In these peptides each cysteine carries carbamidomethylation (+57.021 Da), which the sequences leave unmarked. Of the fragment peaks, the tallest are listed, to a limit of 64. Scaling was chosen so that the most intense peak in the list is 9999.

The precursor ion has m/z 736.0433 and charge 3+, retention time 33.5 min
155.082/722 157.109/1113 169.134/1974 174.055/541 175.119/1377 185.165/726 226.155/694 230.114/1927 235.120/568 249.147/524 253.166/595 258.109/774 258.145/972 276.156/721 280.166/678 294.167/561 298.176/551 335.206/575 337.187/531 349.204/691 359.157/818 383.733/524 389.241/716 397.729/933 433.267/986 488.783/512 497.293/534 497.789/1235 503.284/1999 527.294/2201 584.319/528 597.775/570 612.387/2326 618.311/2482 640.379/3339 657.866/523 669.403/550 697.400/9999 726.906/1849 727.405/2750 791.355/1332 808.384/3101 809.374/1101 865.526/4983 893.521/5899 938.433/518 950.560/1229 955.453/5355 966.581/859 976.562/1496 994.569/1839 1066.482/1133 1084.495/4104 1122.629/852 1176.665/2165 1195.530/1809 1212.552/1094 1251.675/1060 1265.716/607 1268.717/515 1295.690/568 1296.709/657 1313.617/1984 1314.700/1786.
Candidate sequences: {"LREQIGPVTQEFW[Trp->Kynurenin]DNLEK": "90%"}
Chemical formula: C98H152N26O32 | Bond coverage: 13 of 17 | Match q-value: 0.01 | Precursor neutral mass: 2205.108 Da | Order not shown by the fragments: L1-Q4, E17-K18
Fragment ions:
int(GP): 155.082
int(TQ): 230.114
b2-NH3: 253.166
int(EQ): 258.109
y2-H2O: 258.145
y2: 276.156
int(PVT-H2O): 280.166
int(PVT): 298.176
b6++: 349.204
int(TQE): 359.157
y3: 389.241
b7++: 397.729
b9-H2O++: 488.783
b9++: 497.789
y4: 503.284
b4: 527.294
y9-H2O++: 597.775
a5: 612.387
y5: 618.311
b5: 640.379
a6: 669.403
b6: 697.400
y6-NH3: 791.355
y6: 808.384
a8: 865.526
b8: 893.521
y7-NH3: 938.433
y7: 955.453
a9: 966.581
b9-H2O: 976.562
b9: 994.569
y8-H2O: 1066.482
y8: 1084.495
b10: 1122.629
y9-NH3: 1195.530
y9: 1212.552
b11: 1251.675

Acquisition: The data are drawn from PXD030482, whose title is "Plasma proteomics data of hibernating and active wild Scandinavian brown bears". Species sampled: Ursus arctos arctos. Plasma proteomics of wild subadult Scandinavian brown bears sampled during hibernation (winter) and in the active state (summer). Paired winter and summer samples from the same bears allow identification of proteins linked to hibernation physiology. The digesting enzyme was trypsin. For these measurements the instrument was Q Exactive HF and fragmentation was done by HCD.